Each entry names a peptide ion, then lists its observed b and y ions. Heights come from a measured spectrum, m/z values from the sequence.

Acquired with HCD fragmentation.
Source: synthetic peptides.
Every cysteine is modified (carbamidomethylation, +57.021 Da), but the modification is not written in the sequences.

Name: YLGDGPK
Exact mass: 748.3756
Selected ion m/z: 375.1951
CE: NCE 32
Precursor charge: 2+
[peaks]
mz 147.113 intens 6.0 y1; mz 244.166 intens 21.0 y2;
mz 277.155 intens 4.0 b2; mz 301.187 intens 79.0 y3;
mz 416.214 intens 6.0 y4; mz 473.235 intens 100.0 y5;
mz 586.320 intens 74.0 y6

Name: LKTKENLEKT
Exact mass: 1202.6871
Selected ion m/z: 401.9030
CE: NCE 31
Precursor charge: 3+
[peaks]
mz 120.066 intens 100.0 y1; mz 242.186 intens 14.3 b2;
mz 248.160 intens 94.3 y2; mz 300.689 intens 7.1 b5^2+;
mz 343.234 intens 5.7 b3; mz 357.711 intens 10.0 b6^2+;
mz 377.203 intens 24.3 y3; mz 431.237 intens 28.6 y7^2+;
mz 478.774 intens 8.6 b8^2+; mz 481.761 intens 18.6 y8^2+;
mz 490.287 intens 17.1 y4; mz 542.822 intens 10.0 b9^2+;
mz 545.809 intens 11.4 y9^2+; mz 600.372 intens 18.6 b5;
mz 604.330 intens 18.6 y5; mz 714.414 intens 24.3 b6;
mz 733.373 intens 41.4 y6; mz 861.468 intens 54.3 y7

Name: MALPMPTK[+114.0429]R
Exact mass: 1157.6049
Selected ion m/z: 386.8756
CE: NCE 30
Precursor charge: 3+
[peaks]
mz 175.119 intens 13.0 y1; mz 203.085 intens 23.0 b2;
mz 308.182 intens 16.0 y4^2+; mz 316.169 intens 13.0 b3;
mz 413.222 intens 17.0 b4; mz 417.257 intens 8.0 y2;
mz 422.229 intens 9.0 y6^2+; mz 518.305 intens 16.0 y3;
mz 615.357 intens 100.0 y4; mz 746.398 intens 9.0 y5;
mz 843.451 intens 7.0 y6

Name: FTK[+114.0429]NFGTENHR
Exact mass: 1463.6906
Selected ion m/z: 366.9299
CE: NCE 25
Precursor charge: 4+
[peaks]
mz 156.593 intens 3.0 y2^2+; mz 175.119 intens 17.0 y1;
mz 213.614 intens 7.0 y3^2+; mz 249.123 intens 12.0 b2;
mz 278.135 intens 9.0 y4^2+; mz 287.472 intens 9.0 y7^3+;
mz 303.156 intens 2.0 b4^2+; mz 312.178 intens 13.0 y2;
mz 328.659 intens 31.0 y5^2+; mz 357.170 intens 100.0 y6^2+;
mz 406.199 intens 2.0 y9^3+; mz 426.221 intens 36.0 y3;
mz 430.704 intens 34.0 y7^2+; mz 439.881 intens 7.0 y10^3+;
mz 487.726 intens 15.0 y8^2+; mz 491.261 intens 4.0 b3;
mz 555.263 intens 45.0 y4; mz 605.304 intens 6.0 b4;
mz 656.311 intens 17.0 y5; mz 713.333 intens 35.0 y6;
mz 860.401 intens 5.0 y7; mz 974.444 intens 6.0 y8

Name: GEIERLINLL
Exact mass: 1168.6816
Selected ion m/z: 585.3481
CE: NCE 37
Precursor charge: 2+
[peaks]
mz 132.102 intens 14.0 y1; mz 187.071 intens 16.0 b2;
mz 245.186 intens 14.0 y2; mz 300.155 intens 4.0 b3;
mz 349.695 intens 1.0 b6^2+; mz 429.198 intens 1.0 b4;
mz 519.801 intens 1.0 b9^2+; mz 585.299 intens 33.0 b5;
mz 698.383 intens 28.0 b6; mz 741.498 intens 6.0 y6;
mz 811.467 intens 28.0 b7; mz 870.541 intens 14.0 y7;
mz 925.510 intens 100.0 b8; mz 983.625 intens 15.0 y8;
mz 1038.594 intens 6.0 b9

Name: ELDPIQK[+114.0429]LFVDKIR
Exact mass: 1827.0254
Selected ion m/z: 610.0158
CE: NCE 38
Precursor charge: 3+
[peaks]
mz 175.119 intens 29.0 y1; mz 243.134 intens 7.0 b2;
mz 266.166 intens 1.0 y4^2+; mz 288.203 intens 12.0 y2;
mz 315.700 intens 5.0 y5^2+; mz 358.161 intens 3.0 b3;
mz 389.235 intens 7.0 y6^2+; mz 416.298 intens 69.0 y3;
mz 445.777 intens 2.0 y7^2+; mz 531.325 intens 57.0 y4;
mz 566.846 intens 14.0 y8^2+; mz 630.393 intens 61.0 y5;
mz 630.875 intens 18.0 y9^2+; mz 687.417 intens 17.0 y10^2+;
mz 696.356 intens 5.0 b6; mz 735.943 intens 39.0 y11^2+;
mz 777.462 intens 100.0 y6; mz 793.457 intens 8.0 y12^2+;
mz 890.546 intens 78.0 y7; mz 938.494 intens 1.0 b7;
mz 1132.684 intens 34.0 y8; mz 1260.742 intens 27.0 y9;
mz 1373.826 intens 5.0 y10

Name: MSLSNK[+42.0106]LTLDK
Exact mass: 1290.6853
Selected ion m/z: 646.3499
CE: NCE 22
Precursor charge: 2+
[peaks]
mz 147.113 intens 20.0 y1; mz 219.080 intens 33.0 b2;
mz 262.140 intens 19.0 y2; mz 332.164 intens 7.0 b3;
mz 375.224 intens 19.0 y3; mz 419.196 intens 21.0 b4;
mz 476.271 intens 32.0 y4; mz 537.314 intens 100.0 y9^2+;
mz 580.830 intens 42.0 y10^2+; mz 589.356 intens 26.0 y5;
mz 759.461 intens 24.0 y6; mz 816.428 intens 10.0 b7;
mz 873.504 intens 29.0 y7; mz 917.476 intens 6.0 b8;
mz 960.536 intens 45.0 y8; mz 1030.560 intens 18.0 b9;
mz 1073.620 intens 25.0 y9; mz 1145.587 intens 8.0 b10;
mz 1160.652 intens 20.0 y10

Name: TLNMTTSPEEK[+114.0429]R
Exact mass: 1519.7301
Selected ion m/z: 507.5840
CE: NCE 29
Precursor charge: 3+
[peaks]
mz 175.119 intens 9.0 y1; mz 215.139 intens 30.0 b2;
mz 273.653 intens 1.0 y3^2+; mz 329.182 intens 15.0 b3;
mz 386.701 intens 93.0 y5^2+; mz 417.257 intens 16.0 y2;
mz 430.217 intens 14.0 y6^2+; mz 460.222 intens 6.0 b4;
mz 480.741 intens 4.0 y7^2+; mz 531.265 intens 6.0 y8^2+;
mz 546.299 intens 26.0 y3; mz 561.270 intens 2.0 b5;
mz 596.785 intens 9.0 y9^2+; mz 653.806 intens 9.0 y10^2+;
mz 675.342 intens 27.0 y4; mz 710.348 intens 2.0 y11^2+;
mz 749.350 intens 1.0 b7; mz 772.395 intens 100.0 y5;
mz 859.427 intens 36.0 y6; mz 960.474 intens 32.0 y7;
mz 1061.522 intens 28.0 y8; mz 1192.563 intens 1.0 y9

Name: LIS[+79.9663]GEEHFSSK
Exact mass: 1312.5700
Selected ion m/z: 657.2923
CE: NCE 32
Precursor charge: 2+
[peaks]
mz 147.113 intens 40.0 y1; mz 227.175 intens 57.0 b2;
mz 234.145 intens 62.0 y2; mz 321.177 intens 90.0 y3;
mz 394.174 intens 26.0 b3; mz 460.709 intens 13.0 y8^2+;
mz 468.245 intens 81.0 y4; mz 544.208 intens 31.0 y9^2+;
mz 605.304 intens 80.0 y5; mz 734.347 intens 75.0 y6;
mz 863.389 intens 29.0 y7; mz 920.411 intens 100.0 y8;
mz 1087.409 intens 93.0 y9

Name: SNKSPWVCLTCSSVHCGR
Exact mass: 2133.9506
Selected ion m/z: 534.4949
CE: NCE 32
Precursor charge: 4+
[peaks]
mz 175.119 intens 18.0 y1; mz 202.082 intens 11.0 b2;
mz 232.140 intens 19.0 y2; mz 265.119 intens 5.0 y4^2+;
mz 330.177 intens 8.0 b3; mz 350.674 intens 9.0 b6^2+;
mz 358.169 intens 2.0 y6^2+; mz 392.171 intens 32.0 y3;
mz 400.208 intens 3.0 b7^2+; mz 401.685 intens 12.0 y7^2+;
mz 417.209 intens 13.0 b4; mz 446.190 intens 12.0 y11^3+;
mz 480.224 intens 9.0 b8^2+; mz 481.700 intens 47.0 y8^2+;
mz 514.262 intens 14.0 b5; mz 529.230 intens 60.0 y4;
mz 532.224 intens 100.0 y9^2+; mz 573.590 intens 4.0 y14^3+;
mz 588.766 intens 53.0 y10^2+; mz 628.298 intens 24.0 y5;
mz 668.781 intens 90.0 y11^2+; mz 683.313 intens 9.0 y17^3+;
mz 700.341 intens 58.0 b6; mz 715.330 intens 29.0 y6;
mz 718.316 intens 18.0 y12^2+; mz 799.410 intens 17.0 b7;
mz 802.362 intens 48.0 y7; mz 959.440 intens 4.0 b8;
mz 962.393 intens 31.0 y8; mz 1063.441 intens 47.0 y9;
mz 1176.525 intens 9.0 y10

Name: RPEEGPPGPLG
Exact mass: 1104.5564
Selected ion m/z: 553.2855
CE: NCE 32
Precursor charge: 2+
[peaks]
mz 189.123 intens 2.0 y2; mz 254.161 intens 6.0 b2;
mz 286.176 intens 17.0 y3; mz 333.664 intens 16.0 b6^2+;
mz 343.198 intens 1.0 y4; mz 382.190 intens 6.0 b7^2+;
mz 383.204 intens 2.0 b3; mz 410.701 intens 15.0 b8^2+;
mz 440.250 intens 5.0 y5; mz 459.227 intens 9.0 b9^2+;
mz 512.246 intens 3.0 b4; mz 515.769 intens 2.0 b10^2+;
mz 537.303 intens 5.0 y6; mz 569.268 intens 15.0 b5;
mz 666.321 intens 9.0 b6; mz 763.373 intens 2.0 b7;
mz 820.395 intens 100.0 b8